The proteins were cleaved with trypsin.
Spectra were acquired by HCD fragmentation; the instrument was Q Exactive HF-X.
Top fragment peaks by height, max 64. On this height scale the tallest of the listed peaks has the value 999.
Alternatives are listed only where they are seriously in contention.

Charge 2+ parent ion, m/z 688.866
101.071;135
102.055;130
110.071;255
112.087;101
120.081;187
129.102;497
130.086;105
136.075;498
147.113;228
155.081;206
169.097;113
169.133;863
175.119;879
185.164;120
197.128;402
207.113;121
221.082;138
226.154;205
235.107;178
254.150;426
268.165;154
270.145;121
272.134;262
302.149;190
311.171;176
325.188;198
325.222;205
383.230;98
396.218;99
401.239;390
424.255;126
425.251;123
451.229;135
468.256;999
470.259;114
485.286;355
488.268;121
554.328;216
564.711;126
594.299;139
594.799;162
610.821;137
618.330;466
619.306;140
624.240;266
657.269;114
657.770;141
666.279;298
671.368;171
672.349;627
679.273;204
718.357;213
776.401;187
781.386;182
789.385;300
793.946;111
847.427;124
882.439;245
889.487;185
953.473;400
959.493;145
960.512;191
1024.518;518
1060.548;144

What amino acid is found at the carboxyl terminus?
Lysine, i.e. K.

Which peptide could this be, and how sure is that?
VGPVAATYPM[+15.9949]LNK
Posterior probability: 99%

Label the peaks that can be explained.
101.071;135 unassigned
102.055;130 unassigned
110.071;255 unassigned
112.087;101 unassigned
120.081;187 unassigned
129.102;497 a2
130.086;105 y1-NH3
136.075;498 immonium Y
147.113;228 y1
155.081;206 unassigned
169.097;113 unassigned
169.133;863 unassigned
175.119;879 unassigned
185.164;120 unassigned
197.128;402 unassigned
207.113;121 unassigned
221.082;138 unassigned
226.154;205 a3
235.107;178 unassigned
254.150;426 b3
268.165;154 PVA internal
270.145;121 unassigned
272.134;262 unassigned
302.149;190 unassigned
311.171;176 unassigned
325.188;198 GPVA internal
325.222;205 unassigned
383.230;98 unassigned
396.218;99 unassigned
401.239;390 unassigned
424.255;126 b5
425.251;123 unassigned
451.229;135 unassigned
468.256;999 unassigned
470.259;114 unassigned
485.286;355 unassigned
488.268;121 unassigned
554.328;216 y5-CH4SO
564.711;126 unassigned
594.299;139 unassigned
594.799;162 unassigned
610.821;137 y11^2+
618.330;466 y5
619.306;140 unassigned
624.240;266 unassigned
657.269;114 unassigned
657.770;141 unassigned
666.279;298 unassigned
671.368;171 unassigned
672.349;627 unassigned
679.273;204 unassigned
718.357;213 unassigned
776.401;187 unassigned
781.386;182 y6
789.385;300 unassigned
793.946;111 unassigned
847.427;124 unassigned
882.439;245 y7
889.487;185 unassigned
953.473;400 y8
959.493;145 unassigned
960.512;191 y9-CH4SO
1024.518;518 y9
1060.548;144 unassigned